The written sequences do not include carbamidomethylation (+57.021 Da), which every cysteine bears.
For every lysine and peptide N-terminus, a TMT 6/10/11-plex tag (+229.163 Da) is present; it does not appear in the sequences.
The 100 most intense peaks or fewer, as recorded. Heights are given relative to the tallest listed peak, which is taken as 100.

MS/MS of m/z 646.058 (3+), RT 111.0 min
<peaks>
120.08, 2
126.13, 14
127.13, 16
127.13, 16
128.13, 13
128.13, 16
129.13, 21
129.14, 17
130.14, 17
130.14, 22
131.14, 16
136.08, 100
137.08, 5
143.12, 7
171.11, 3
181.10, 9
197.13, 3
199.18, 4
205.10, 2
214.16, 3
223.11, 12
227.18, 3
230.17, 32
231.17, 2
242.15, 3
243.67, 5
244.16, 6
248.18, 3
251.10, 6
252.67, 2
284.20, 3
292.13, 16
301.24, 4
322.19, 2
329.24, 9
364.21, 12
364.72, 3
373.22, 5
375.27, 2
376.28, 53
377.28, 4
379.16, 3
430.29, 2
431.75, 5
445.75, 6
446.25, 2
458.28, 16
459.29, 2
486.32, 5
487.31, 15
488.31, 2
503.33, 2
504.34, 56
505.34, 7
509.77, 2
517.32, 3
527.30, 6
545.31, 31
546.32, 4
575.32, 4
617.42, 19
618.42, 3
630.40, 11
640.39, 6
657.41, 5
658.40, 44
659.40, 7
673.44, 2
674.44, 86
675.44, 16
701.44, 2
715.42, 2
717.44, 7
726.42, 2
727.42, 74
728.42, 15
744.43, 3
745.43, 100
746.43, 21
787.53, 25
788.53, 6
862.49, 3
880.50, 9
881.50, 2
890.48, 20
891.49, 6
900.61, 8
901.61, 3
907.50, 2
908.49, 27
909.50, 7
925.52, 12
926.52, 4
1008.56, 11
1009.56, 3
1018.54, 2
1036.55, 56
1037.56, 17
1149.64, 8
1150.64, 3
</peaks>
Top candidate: VESLSYQLLGLQK (0.99)
Modified residues: only the fixed ones | Elemental formula: C83[13C]8H152N18[15N]2O25 | Monoisotopic mass: 1935.1447 Da | Backbone bonds with an ion: 12 of 12 | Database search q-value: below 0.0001 | Protein match: Lamin-B2 (Lmnb2, P21619) | Protein positions: 292-304 | Order taken from the database: none
Ion assignments: reporter ion 126.13, reporter ion 127.13, reporter ion 127.13, reporter ion 128.13, reporter ion 128.13, reporter ion 129.13, reporter ion 129.14, reporter ion 130.14, reporter ion 130.14, reporter ion 131.14, Y immonium 136.08, Y immonium isotope 137.08, internal LG-CO 143.12, internal LG 171.11, internal LL-CO 199.18, internal QL-CO 214.16, internal SY-CO 223.11, internal LL 227.18, tag ion 230.17, tag ion isotope 231.17, internal QL 242.15, y2-NH3++ 244.16, internal SY 251.10, y2++ 252.67, internal LLG 284.20, internal YQ 292.13, a1+ 301.24, b1+ 329.24, y1+ 376.28, y1+ isotope 377.28, internal SYQ 379.16, a2+ 430.29, b2+ 458.28, b2+ isotope 459.29, y2-H2O+ 486.32, y2-NH3+ 487.31, y2-NH3+ isotope 488.31, y2+ 504.34, y2+ isotope 505.34, a3+ 517.32, b3-H2O+ 527.30, b3+ 545.31, b3+ isotope 546.32, y3+ 617.42, y3+ isotope 618.42, a4+ 630.40, y4-NH3+ 657.41, b4+ 658.40, b4+ isotope 659.40, y4+ 674.44, y4+ isotope 675.44, a5+ 717.44, b5-H2O+ 727.42, b5-H2O+ isotope 728.42, b5+ 745.43, b5+ isotope 746.43, y5+ 787.53, y5+ isotope 788.53, a6+ 880.50, a6+ isotope 881.50, b6-H2O+ 890.48, b6-H2O+ isotope 891.49, y6+ 900.61, y6+ isotope 901.61, b6+ 908.49, b6+ isotope 909.50, a7+ 1008.56, a7+ isotope 1009.56, b7-H2O+ 1018.54, b7+ 1036.55, b7+ isotope 1037.56, b8+ 1149.64, b8+ isotope 1150.64

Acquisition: organism=Mus musculus. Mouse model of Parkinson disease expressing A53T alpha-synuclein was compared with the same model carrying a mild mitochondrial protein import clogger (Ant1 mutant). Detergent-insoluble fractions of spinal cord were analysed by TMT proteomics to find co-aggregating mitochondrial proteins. Sample details: material: spinal cord, Triton X-100 insoluble fraction; extract: 0.5% Triton X-100 insoluble fraction. Digestion was done with trypsin. The instrument used was Orbitrap Fusion Lumos.